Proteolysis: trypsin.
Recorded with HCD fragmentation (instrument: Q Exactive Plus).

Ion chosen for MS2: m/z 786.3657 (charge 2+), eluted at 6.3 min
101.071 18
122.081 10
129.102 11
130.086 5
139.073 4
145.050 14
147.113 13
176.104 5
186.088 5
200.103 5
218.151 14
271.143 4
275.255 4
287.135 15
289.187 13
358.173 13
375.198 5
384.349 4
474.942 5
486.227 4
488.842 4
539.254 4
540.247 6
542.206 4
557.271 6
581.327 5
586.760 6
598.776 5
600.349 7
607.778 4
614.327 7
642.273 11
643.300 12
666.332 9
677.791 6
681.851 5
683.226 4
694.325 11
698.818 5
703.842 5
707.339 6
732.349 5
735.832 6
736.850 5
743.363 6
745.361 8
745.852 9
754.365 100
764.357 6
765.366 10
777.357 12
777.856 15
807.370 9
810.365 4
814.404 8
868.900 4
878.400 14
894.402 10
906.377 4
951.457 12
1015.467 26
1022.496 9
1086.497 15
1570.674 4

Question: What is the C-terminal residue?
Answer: K, lysine.

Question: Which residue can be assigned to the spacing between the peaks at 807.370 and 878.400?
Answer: For a gap of 71.030, the match is alanine (A), with residue mass 71.037.

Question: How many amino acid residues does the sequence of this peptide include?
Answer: 16 residues.

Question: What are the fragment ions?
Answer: y1 +K 147.113, y2 +A 218.151, y3 +A 289.187, y8 807.370, y9 +A 878.400, y10 +H 1015.467, y11 +A 1086.497, y12 2+ +Q 607.778, y13 2+ +A 643.300, y14 2+ +Q 707.339, y15 2+ +G 735.832, b3 +TGQ 287.135, b4 +A 358.173, b5 +Q 486.227, b6 +A 557.271, b7 +H 694.325, b8 +A 765.366, b9 +E 894.402, b13 2+ 642.273, b14 2+ +A 677.791, y1-H2O 129.102, y1-NH3 130.086, y7-CH4SO 614.327, y8-CH4SO 743.363, y9-CH4SO 814.404, y10-CH4SO 951.457, y11-CH4SO 1022.496, y12-H2O 2+ 598.776, y14-NH3 2+ 698.818, y15-CH4SO 2+ 703.842, b6-H2O 539.254, b6-NH3 540.247, a7 666.332, p-CH4SO 2+ 754.365, p-H2O 2+ 777.357, p-NH3 2+ 777.856, internal-GQ 186.088, internal-QA 200.103, Imm-Q 101.071

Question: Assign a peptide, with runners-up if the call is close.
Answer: TGQAQAHAEGM(+15.99)GQAAK
Match probability: 0.99
Runners-up: nothing close

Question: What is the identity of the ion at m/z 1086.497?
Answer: The ion at m/z 1086.497 is y11, corresponding to the last 11 residues (AHAEGMGQAAK), charge 1+.

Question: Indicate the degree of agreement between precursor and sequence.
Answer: Error in ppm: +0.7 (calculated m/z 786.3652).

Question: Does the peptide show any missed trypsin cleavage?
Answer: No missed cleavages.

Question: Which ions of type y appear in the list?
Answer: y1, y2, y3, y8, y9, y10, y11, y12, y13, y14 and y15.